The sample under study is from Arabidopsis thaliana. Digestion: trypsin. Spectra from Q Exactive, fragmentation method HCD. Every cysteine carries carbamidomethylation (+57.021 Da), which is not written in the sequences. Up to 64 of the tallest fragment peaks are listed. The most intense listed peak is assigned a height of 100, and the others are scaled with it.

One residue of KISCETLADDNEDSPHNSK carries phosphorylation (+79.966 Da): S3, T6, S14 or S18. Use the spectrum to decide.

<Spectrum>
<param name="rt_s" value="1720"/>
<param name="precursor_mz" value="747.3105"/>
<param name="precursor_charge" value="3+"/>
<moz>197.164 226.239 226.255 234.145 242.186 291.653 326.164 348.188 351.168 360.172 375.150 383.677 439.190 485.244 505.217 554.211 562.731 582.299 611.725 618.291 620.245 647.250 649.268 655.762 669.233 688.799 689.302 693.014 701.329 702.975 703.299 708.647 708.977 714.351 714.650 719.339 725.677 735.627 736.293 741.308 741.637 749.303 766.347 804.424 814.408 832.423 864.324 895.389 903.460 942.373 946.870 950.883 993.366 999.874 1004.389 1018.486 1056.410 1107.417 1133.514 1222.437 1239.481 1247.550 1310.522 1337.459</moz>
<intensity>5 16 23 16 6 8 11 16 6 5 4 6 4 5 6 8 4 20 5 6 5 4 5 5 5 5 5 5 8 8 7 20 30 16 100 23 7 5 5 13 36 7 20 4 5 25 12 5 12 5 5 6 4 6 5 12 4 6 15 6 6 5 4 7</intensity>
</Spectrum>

KISCETLADDNEDS[Phospho]PHNSK, with S14 as the site. y2 at 234.145, y3 at 348.188 and y5 at 582.299 will fit S14 but will not fit S18. For b6 at 719.339, b7 at 832.423 and b10 at 1133.514, S14 gives a match and placement on T6 gives none. The evidence from b6 at 719.339, b7 at 832.423 and b10 at 1133.514 fits S14 and not S3.

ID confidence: 99%
Ion assignments:
y2: 234.145
y3: 348.188
y4: 485.244
y5: 582.299
y5(2+): 291.653
y6: 749.303
y6(2+): 375.150
y7: 864.324
y8: 993.366
y9: 1107.417
y9(2+): 554.211
y10: 1222.437
y10(2+): 611.725
y11: 1337.459
y11(2+): 669.233
y17(2+): 999.874
y18(2+): 1056.410
b2: 242.186
b5: 618.291
b6: 719.339
b6(2+): 360.172
b7: 832.423
b8: 903.460
b9: 1018.486
b10: 1133.514
b11: 1247.550
b12(2+): 688.799
b16(2+): 946.870
y6-H3PO4(2+): 326.164
y7-H3PO4: 766.347
y7-H3PO4(2+): 383.677
y8-H3PO4: 895.389
y9-H3PO4(2+): 505.217
y10-H3PO4(2+): 562.731
y11-H3PO4: 1239.481
y11-H3PO4(2+): 620.245
y12-H3PO4: 1310.522
y12-H3PO4(2+): 655.762
y17-H3PO4(2+): 950.883
b6-H2O: 701.329
b6-H2O(2+): 351.168
b7-H2O: 814.408
a7: 804.424
p-H3PO4(3+): 714.650
p-H2O(3+): 741.308
p-NH3(3+): 741.637
b12(2+) iso1: 689.302